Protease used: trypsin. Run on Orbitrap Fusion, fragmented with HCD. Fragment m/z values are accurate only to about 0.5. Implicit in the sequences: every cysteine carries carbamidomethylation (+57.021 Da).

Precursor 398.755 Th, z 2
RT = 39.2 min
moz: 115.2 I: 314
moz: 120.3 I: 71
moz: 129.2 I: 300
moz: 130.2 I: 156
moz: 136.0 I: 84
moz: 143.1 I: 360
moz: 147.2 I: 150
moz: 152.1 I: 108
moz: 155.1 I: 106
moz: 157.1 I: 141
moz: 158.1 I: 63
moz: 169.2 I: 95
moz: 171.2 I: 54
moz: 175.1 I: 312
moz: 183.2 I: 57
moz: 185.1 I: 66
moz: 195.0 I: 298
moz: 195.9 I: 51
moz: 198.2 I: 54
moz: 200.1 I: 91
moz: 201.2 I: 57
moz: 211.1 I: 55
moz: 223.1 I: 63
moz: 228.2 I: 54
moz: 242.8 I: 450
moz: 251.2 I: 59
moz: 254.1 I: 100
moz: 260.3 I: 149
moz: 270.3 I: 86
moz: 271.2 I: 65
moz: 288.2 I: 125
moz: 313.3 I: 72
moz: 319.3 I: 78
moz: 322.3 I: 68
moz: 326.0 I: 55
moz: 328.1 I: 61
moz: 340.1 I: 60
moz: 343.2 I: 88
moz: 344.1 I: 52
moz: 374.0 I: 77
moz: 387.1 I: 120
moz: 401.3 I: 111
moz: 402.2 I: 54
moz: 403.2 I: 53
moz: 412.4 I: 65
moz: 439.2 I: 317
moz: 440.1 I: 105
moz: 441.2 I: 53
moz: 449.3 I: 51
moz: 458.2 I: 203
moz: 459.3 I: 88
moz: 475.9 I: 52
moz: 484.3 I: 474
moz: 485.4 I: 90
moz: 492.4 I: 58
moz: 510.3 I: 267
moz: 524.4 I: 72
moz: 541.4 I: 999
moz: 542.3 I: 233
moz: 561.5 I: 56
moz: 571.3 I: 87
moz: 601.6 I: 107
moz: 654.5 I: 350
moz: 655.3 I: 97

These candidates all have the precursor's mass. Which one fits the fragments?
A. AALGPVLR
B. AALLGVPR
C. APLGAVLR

A, sequence AALGPVLR. The b and y ions that match come to 11 for A, 6 for B and 5 for C.

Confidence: near certain, 99%
Fragment assignments: 115.2 [a2+], 143.1 [b2+], 157.1 [y1-H2O+], 175.1 [y1+], 228.2 [a3+], 242.8 [y4++], 288.2 [y2+], 387.1 [y3+], 484.3 [y4+], 485.4 [y4+ isotope], 541.4 [y5+], 542.3 [y5+ isotope], 654.5 [y6+]